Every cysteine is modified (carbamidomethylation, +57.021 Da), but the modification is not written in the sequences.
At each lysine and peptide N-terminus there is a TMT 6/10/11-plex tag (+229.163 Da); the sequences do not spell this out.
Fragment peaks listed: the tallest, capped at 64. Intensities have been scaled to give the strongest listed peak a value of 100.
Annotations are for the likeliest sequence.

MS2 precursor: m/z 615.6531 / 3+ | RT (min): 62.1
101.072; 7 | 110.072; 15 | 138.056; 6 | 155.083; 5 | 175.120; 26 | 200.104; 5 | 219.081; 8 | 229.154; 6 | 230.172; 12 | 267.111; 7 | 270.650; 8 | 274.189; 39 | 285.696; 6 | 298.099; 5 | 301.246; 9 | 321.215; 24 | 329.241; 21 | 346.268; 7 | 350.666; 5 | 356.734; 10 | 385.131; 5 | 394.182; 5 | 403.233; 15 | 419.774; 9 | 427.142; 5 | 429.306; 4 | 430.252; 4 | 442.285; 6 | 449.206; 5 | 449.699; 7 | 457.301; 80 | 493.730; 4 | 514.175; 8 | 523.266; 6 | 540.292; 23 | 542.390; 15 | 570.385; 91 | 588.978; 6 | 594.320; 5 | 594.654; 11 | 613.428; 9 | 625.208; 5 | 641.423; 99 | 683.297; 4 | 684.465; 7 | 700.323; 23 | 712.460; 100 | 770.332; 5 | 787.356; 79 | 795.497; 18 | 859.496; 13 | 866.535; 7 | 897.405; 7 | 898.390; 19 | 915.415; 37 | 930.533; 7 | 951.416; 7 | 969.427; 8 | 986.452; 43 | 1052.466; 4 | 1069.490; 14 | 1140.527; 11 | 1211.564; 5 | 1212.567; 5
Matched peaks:
* 175.120 = y_1 +R
* 274.189 = y_2 +V
* 403.233 = y_3 +E
* 540.292 = y_4 +H
* 270.650 = y_4²⁺
* 700.323 = y_5 +C
* 350.666 = y_5²⁺
* 787.356 = y_6 +S
* 394.182 = y_6²⁺
* 915.415 = y_7 +Q
* 986.452 = y_8 +A
* 493.730 = y_8²⁺
* 329.241 = b_1 +V
* 457.301 = b_2 +Q
* 570.385 = b_3 +L
* 641.423 = b_4 +A
* 712.460 = b_5 +A
* 859.496 = b_6 +M(ox)
* 930.533 = b_7 +A
* 523.266 = y_4-NH3
* 683.297 = y_5-NH3
* 770.332 = y_6-NH3
* 897.405 = y_7-H2O
* 898.390 = y_7-NH3
* 449.206 = y_7-H2O²⁺
* 449.699 = y_7-NH3²⁺
* 969.427 = y_8-NH3
* 1069.490 = y_9-CH4SO
* 1140.527 = y_10-CH4SO
* 1211.564 = y_11-CH4SO
* 795.497 = b_6-CH4SO
* 866.535 = b_7-CH4SO
* 301.246 = a_1
* 429.306 = a_2
* 542.390 = a_3
* 613.428 = a_4
* 684.465 = a_5
* 594.320 = precursor-CH4SO³⁺
* 200.104 = int. AQ
* 219.081 = int. AM(ox)
* 267.111 = int. HE
* 298.099 = int. CH
* 385.131 = int. SCH
* 427.142 = int. CHE
* 514.175 = int. SCHE
* 101.072 = imm Q
* 110.072 = imm H
* 230.172 = cleaved tag
* 1212.567 = y_11-CH4SO iso1
Candidate peptides:
1. VQLAAM(ox)AQSCHEVR (prob. 99%)
Precursor error: +7.5 ppm; Intensity explained: 89%; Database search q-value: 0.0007; Species: Desulfitobacterium hafniense; Stretches of unproven order: none

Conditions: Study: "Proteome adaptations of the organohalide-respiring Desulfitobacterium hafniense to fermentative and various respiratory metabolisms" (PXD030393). Material from Desulfitobacterium hafniense DCB-2 was analysed. For digestion, trypsin was used. The peptide ions were fragmented by HCD; the mass spectrometer was Orbitrap Fusion Lumos.